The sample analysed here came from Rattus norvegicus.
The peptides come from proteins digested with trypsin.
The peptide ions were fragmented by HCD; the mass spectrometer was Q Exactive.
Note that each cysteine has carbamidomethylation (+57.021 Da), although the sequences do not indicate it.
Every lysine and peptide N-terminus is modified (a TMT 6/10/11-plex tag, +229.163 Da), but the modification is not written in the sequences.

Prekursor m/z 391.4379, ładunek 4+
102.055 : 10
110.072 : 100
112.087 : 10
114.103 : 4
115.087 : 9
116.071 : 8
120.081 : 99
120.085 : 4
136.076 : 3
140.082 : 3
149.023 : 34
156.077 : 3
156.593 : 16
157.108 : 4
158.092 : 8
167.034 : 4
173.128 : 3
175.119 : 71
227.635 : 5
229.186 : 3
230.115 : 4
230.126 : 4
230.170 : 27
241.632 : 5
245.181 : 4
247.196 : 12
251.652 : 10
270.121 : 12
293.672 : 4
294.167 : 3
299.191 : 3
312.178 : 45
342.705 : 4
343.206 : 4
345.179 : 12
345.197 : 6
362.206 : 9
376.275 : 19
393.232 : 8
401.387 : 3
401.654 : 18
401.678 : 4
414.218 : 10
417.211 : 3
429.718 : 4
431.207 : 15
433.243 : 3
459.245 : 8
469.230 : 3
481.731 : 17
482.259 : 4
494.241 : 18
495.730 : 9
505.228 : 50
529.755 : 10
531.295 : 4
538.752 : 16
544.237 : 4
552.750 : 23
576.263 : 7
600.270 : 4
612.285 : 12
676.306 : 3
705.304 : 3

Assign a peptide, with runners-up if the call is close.
CDAERENFHR, 0.99

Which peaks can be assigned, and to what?
y1: 175.119
y2: 312.178
y2++: 156.593
y3: 459.245
y3++: 230.126
y6++: 429.718
y7++: 494.241
y8++: 529.755
b2: 505.228
b3: 576.263
b4: 705.304
b5++: 431.207
b6++: 495.730
b7++: 552.750
y1-H2O: 157.108
y1-NH3: 158.092
y2-H2O: 294.167
b7-NH3++: 544.237
a1: 362.206
immonium E: 102.055
immonium H: 110.072
immonium R-NH3: 112.087
immonium F: 120.081
whole tag: 230.170